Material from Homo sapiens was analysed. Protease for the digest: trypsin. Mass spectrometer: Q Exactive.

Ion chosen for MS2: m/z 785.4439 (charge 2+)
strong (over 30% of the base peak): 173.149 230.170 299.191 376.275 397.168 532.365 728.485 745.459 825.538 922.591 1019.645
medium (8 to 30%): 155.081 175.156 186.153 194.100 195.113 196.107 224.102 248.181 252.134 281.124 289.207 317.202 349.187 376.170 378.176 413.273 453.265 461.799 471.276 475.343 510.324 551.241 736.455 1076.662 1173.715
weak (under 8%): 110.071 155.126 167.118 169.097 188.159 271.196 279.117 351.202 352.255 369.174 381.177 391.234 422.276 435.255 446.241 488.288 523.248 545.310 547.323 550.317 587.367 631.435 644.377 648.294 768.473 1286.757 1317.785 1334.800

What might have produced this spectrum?
  [TMT6plex]-S[Phospho]PGPPPPVGVK[TMT6plex] [99%]

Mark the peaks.
230.17 intact tag, 825.54 y6, 922.59 y7, 376.28 y1, 1019.65 y8, 728.49 y5, 397.17 b1, 532.37 y3, 413.27 y6++, 736.46 p-H3PO4++, 1173.72 y10, 551.24 b3, 349.19 int(PGPP), 252.13 int(PGP), 453.27 b3-H3PO4, 155.08 int(PG), 1076.66 y9, 461.80 y7++, 475.34 y2, 195.11 int(PP), 510.32 y8++, 631.44 y4, 488.29 int(PPPPV), 587.37 y10++, 391.23 int(PPPV), 369.17 a1, 523.25 a3, 547.32 int(PPPVGV), 545.31 int(PPPPVG), 446.24 int(PGPPP), 648.29 b4, 351.20 int(PPVG), 550.32 b4-H3PO4, 167.12 int(PP-CO)